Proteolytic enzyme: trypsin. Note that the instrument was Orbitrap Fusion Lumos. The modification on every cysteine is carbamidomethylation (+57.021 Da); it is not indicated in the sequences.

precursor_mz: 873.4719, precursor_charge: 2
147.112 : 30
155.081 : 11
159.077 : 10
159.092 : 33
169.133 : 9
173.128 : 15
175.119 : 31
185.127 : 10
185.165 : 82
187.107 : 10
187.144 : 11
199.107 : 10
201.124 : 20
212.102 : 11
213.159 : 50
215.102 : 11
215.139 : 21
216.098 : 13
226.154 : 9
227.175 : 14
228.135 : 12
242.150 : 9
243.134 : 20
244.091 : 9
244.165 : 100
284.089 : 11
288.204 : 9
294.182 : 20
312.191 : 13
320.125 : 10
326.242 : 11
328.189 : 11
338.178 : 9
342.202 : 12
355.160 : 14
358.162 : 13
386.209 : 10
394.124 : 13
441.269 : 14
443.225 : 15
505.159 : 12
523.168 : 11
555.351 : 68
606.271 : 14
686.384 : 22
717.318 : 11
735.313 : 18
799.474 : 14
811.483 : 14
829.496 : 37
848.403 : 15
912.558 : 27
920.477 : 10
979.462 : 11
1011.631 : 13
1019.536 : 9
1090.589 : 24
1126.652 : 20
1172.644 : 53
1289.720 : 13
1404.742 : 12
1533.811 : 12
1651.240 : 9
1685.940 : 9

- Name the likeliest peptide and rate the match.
  1. VLEDYDVLLMPTIPK, 99%

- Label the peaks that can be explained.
  y2 = 244.17, a2 = 185.17, y5 = 555.35, b2 = 213.16, y1 = 147.11, y8 = 912.56, y6 = 686.38, int TI = 215.14, y10 = 1126.65, int PTI-H2O = 294.18, int LE = 243.13, b6 = 735.31, y7 = 799.47, int LL = 227.18, y4-NH3 = 441.27, y9 = 1011.63, int DYD = 394.12, int LED = 358.16, y11 = 1289.72, int PTI = 312.19, y12 = 1404.74, b3 = 342.20, int DV = 215.10, int EDYD = 523.17, int TI-CO = 187.14, int DVL = 328.19, int VLL = 326.24, int DV-CO = 187.11, int PT = 199.11, y2-H2O = 226.15

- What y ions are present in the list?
  y1, y2, y5, y6, y7, y8, y9, y10, y11 and y12.

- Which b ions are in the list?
  b2, b3 and b6.

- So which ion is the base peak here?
  m/z 244.165 represents y2, namely the last 2 residues (PK), charge 1+.

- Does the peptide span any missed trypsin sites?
  None present.